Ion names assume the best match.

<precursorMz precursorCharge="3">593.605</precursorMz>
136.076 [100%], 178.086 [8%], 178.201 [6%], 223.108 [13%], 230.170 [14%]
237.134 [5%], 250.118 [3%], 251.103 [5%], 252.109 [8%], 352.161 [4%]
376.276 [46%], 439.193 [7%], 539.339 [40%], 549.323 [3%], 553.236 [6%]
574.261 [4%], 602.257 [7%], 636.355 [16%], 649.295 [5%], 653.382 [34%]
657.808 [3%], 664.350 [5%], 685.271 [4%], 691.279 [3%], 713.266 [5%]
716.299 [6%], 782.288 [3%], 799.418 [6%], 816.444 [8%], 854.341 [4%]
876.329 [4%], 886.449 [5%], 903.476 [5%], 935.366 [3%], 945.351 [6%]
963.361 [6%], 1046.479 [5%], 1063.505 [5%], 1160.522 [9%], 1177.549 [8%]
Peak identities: immonium Y (136.076) | y1 (376.276) | y2 (539.339) | y3 (653.382) | y3-NH3 (636.355) | cleaved tag (230.170) | a2 (223.108) | y7-NH3 (1160.522) | internal HN (252.109) | y4 (816.444) | y7 (1177.549) | b5 (602.257) | internal SDVH (439.193) | y4-NH3 (799.418) | b8 (963.361) | b6 (716.299) | b8-H2O (945.351) | y5 (903.476) | y6-NH3 (1046.479) | internal VH (237.134) | y6 (1063.505) | y5-NH3 (886.449) | b2 (251.103) | y8-NH3++ (649.295) | internal DVH (352.161) | a5 (574.261) | b7 (876.329) | y8++ (657.808) | a8 (935.366)
Plausible peptides: {"YSDVHNC(cam)SYNYK(tmt)": "99%"}
Mods: carbamidomethylation on C7 and a TMT 6/10/11-plex tag on K12
Chemical formula: C75[13C]4H112N19[15N]O25S
Calculated mass: 1777.7933 Da
Explained intensity: 89%
Species: Mus musculus
Neutral mass: 1777.793 Da
Residues whose order the peaks leave open: Y1-S2, D3-V4

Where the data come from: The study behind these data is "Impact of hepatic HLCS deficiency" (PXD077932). Species sampled: Mus musculus. Conditions of this sample: run type: fraction series; material: liver; genotype: Hlcs floxed; time: 24 h fasted; tmt mix: eGFP-injected control and iCre-injected Hlcs liver knockout; fraction: 23. The proteins had been digested by trypsin. Setup: Orbitrap Fusion Lumos, HCD.